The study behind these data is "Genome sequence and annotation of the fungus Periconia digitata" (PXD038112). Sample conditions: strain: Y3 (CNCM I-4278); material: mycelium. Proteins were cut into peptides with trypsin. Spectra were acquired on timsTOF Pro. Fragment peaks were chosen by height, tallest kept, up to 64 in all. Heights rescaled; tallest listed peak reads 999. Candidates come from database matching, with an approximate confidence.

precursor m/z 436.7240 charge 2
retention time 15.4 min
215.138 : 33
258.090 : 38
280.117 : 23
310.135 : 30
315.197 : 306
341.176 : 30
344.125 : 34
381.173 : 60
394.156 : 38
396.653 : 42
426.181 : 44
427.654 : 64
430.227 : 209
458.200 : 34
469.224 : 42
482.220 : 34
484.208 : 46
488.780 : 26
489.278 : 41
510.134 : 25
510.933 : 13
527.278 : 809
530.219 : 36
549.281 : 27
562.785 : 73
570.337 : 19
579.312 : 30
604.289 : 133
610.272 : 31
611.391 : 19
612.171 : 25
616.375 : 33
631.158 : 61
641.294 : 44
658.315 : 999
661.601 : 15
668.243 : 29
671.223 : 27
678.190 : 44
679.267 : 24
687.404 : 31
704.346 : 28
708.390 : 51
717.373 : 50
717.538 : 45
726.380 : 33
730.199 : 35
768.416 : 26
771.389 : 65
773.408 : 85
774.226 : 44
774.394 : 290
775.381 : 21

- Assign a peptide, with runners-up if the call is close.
  TLMPDPAK, 0.95

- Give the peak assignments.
  215.138 → b2
310.135 → PDP internal
315.197 → y3
344.125 → MPD internal
381.173 → PDPA internal
430.227 → y4
527.278 → y5
641.294 → y6-NH3
658.315 → y6
771.389 → y7

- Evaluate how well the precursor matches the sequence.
  The theoretical m/z is 436.7309, which gives an error of -15.9 ppm.